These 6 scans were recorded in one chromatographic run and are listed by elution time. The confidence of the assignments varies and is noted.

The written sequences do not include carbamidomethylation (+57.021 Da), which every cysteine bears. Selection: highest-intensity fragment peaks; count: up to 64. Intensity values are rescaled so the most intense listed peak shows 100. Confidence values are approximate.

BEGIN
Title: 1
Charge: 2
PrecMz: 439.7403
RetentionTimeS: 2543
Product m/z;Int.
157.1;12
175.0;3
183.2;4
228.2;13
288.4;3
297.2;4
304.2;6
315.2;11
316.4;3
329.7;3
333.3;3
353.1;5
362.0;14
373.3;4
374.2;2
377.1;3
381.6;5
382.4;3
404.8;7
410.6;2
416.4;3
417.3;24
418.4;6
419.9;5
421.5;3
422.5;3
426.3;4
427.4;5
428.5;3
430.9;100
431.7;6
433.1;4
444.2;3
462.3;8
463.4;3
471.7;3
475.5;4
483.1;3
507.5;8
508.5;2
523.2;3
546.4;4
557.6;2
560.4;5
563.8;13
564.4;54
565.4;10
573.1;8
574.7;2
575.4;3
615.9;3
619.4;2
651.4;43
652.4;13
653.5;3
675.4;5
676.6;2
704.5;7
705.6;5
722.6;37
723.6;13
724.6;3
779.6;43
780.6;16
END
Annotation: 288.4 [y2] | 417.3 [y3] | 564.4 [y4] | 651.4 [y5] | 228.2 [b2] | 315.2 [b3] | 462.3 [b4] | 704.5 [b6] | 157.1 [y1-H2O] | 546.4 [y4-H2O] | 297.2 [b3-H2O] | 444.2 [b4-H2O] | 430.9 [precursor-H2O(2+)] | 418.4 [y3 isotope] | 463.4 [b4 isotope] | 565.4 [y4 isotope] | 652.4 [y5 isotope]
Putative peptide: K[Acetyl]GSFELR, toss-up; [Acetyl]-KGSFELR, toss-up
Protein's organism: Mus musculus

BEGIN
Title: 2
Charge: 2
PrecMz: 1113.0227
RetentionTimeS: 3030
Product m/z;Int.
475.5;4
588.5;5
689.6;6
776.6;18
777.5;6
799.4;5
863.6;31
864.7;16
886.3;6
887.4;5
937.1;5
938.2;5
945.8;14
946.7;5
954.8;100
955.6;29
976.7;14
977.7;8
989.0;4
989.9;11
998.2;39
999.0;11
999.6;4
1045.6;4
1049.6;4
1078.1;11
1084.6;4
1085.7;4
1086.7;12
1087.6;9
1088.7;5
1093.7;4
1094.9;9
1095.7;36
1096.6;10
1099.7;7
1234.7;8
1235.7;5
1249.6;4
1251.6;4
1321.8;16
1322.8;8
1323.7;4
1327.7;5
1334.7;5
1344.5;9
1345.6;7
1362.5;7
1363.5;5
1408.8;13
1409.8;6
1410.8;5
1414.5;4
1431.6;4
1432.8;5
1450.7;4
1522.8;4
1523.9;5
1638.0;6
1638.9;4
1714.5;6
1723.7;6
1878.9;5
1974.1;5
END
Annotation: 475.5 [y4] | 588.5 [y5] | 689.6 [y6] | 776.6 [y7] | 863.6 [y8] | 976.7 [y9] | 1234.7 [y11] | 1321.8 [y12] | 1408.8 [y13] | 1522.8 [y14] | 954.8 [y18(2+)] | 998.2 [y19(2+)] | 1249.6 [b12] | 1878.9 [b18] | 945.8 [y18-H2O(2+)] | 989.0 [y19-H2O(2+)] | 799.4 [b8-H2O] | 1344.5 [b13-H2O] | 1431.6 [b14-H2O] | 1432.8 [b14-NH3] | 1974.1 [b19-H2O] | 1334.7 [a13] | 777.5 [y7 isotope] | 864.7 [y8 isotope] | 977.7 [y9 isotope] | 1235.7 [y11 isotope] | 1322.8 [y12 isotope] | 1409.8 [y13 isotope]
Putative peptide: ETSPSSNNSSEELSSTLQLSK, near certain
Formula: C89H149N25O41
Intensity explained: 58%
Protein's organism: Mus musculus
Order not fixed by the main ion series: E1-T2, P4-N7, L19-K21

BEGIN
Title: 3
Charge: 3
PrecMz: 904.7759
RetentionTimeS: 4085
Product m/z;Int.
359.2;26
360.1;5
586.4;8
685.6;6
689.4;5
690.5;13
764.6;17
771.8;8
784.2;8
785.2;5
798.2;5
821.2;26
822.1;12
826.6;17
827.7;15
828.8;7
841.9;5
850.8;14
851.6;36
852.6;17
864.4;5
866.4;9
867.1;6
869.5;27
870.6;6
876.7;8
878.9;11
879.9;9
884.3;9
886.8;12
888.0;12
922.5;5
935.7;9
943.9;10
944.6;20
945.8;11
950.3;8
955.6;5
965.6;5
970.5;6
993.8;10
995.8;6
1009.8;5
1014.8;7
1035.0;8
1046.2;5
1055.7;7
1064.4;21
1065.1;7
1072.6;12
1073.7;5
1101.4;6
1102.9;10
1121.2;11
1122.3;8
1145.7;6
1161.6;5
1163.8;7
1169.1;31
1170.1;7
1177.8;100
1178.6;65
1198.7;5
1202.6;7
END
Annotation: 359.2 [y3] | 685.6 [y6] | 1072.6 [y9] | 867.1 [y14(2+)] | 993.8 [y17(2+)] | 826.6 [b7] | 771.8 [b13(2+)] | 821.2 [b14(2+)] | 950.3 [b16(2+)] | 1064.4 [b18(2+)] | 1121.2 [b19(2+)] | 1177.8 [b20(2+)] | 1169.1 [b20-H2O(2+) or b20-NH3(2+)] | 360.1 [y3 isotope] | 1073.7 [y9 isotope]
Putative peptide: ELSIHFVPGCCQLVEEEVNIPSR, near certain
Formula: C117H186N32O38S2
Intensity explained: 36%
Protein's organism: Mus musculus
Order not fixed by the main ion series: E1-F6, P8-G9, C10-L13, P21-R23

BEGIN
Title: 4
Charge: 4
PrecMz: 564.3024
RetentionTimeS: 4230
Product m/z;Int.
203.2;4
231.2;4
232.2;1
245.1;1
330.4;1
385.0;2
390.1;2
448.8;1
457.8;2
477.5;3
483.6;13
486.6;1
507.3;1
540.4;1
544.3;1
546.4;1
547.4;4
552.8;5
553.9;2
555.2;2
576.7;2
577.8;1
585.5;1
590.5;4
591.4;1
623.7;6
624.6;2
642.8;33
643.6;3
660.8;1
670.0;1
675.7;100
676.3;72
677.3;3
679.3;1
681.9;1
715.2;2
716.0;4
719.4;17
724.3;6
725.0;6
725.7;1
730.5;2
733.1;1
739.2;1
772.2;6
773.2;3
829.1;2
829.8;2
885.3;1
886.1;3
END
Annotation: 772.2 [y13(2+)] | 642.8 [y17(3+)] | 675.7 [y18(3+)] | 719.4 [y19(3+)] | 231.2 [b2] | 203.2 [a2]
Putative peptide: VMVGVIILYDHVHPVGAFCK, near certain
Formula: C105H164N26O25S2
Intensity explained: 48%
Protein's organism: Mus musculus
Order not fixed by the main ion series: G4-I7, L8-K20

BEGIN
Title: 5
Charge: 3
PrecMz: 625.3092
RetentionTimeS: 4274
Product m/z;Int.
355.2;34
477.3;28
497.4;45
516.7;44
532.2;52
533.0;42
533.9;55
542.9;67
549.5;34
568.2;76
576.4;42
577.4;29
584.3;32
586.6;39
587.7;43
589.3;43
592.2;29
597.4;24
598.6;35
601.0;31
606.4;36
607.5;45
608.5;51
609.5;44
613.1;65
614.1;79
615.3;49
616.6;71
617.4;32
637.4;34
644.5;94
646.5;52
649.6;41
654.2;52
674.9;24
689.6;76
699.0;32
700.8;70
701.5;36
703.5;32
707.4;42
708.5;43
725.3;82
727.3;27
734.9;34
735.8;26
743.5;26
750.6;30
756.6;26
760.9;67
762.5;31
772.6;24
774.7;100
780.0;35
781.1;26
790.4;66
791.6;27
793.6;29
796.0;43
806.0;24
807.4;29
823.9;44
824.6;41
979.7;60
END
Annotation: 589.3 [y7] | 646.5 [y8] | 703.5 [y9] | 654.2 [y16(2+)] | 689.6 [y17(2+)] | 725.3 [y18(2+)] | 760.9 [y19(2+)] | 796.0 [y20(2+)] | 355.2 [b4] | 497.4 [b6] | 586.6 [b14(2+)] | 700.8 [b18(2+)] | 756.6 [y10-H2O] | 793.6 [b10-H2O] | 727.3 [b19-H2O(2+)] | 806.0 [b21-H2O(2+)] | 532.2 [y6 or y13(2+)]
Putative peptide: [Acetyl]-AVAAAAAATAMSAAGGGGASAAR, very likely
Formula: C75H128N26O28S
Intensity explained: 28%
Protein's organism: Mus musculus
Order not fixed by the main ion series: A1-A3, A8-A14, A19-R23

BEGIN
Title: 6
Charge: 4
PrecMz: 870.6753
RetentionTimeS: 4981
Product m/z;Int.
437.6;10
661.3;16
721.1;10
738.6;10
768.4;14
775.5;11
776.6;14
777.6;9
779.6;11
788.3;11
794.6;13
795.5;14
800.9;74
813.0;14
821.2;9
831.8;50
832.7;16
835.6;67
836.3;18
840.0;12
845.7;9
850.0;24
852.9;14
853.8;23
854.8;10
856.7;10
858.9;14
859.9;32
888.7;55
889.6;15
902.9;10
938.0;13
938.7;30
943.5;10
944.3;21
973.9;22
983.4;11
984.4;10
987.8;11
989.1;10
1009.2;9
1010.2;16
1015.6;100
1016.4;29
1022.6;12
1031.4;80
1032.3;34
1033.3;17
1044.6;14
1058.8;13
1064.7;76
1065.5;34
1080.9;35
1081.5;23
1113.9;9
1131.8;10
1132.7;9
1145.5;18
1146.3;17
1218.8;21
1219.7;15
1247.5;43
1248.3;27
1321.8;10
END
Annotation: 738.6 [y12(2+)] | 888.7 [y15(2+)] | 938.0 [y16(2+)] | 973.9 [y17(2+)] | 1031.4 [y18(2+)] | 1080.9 [y19(2+)] | 1218.8 [y21(2+)] | 813.0 [y21(3+)] | 1247.5 [y22(2+)] | 1015.6 [y27(3+)] | 1064.7 [y28(3+)] | 775.5 [b7] | 1044.6 [b10] | 852.9 [b16(2+)] | 794.6 [b15-H2O(2+)] | 1131.8 [b21-H2O(2+)] | 831.8 [y22(3+) or y14(2+)]
Putative peptide: AAM[Oxidation]FPLQVLGFEVDAVNSVQFSNHTGYAHWK, very likely
Formula: C160H231N41O45S
Intensity explained: 41%
Protein's organism: Mus musculus
Order not fixed by the main ion series: A1-M3, P5-Q7, V8-L9, F11-E12, N17-V19, Q20-K31

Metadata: The sample was obtained from Mus musculus. The sample: run type: fraction series; material: brain; extract: whole proteome, in-gel tryptic digest; fraction: 9. enzyme=trypsin. Fragmentation by CID; spectra measured on LTQ Orbitrap. The fragment scans are low resolution (about ±0.5 m/z).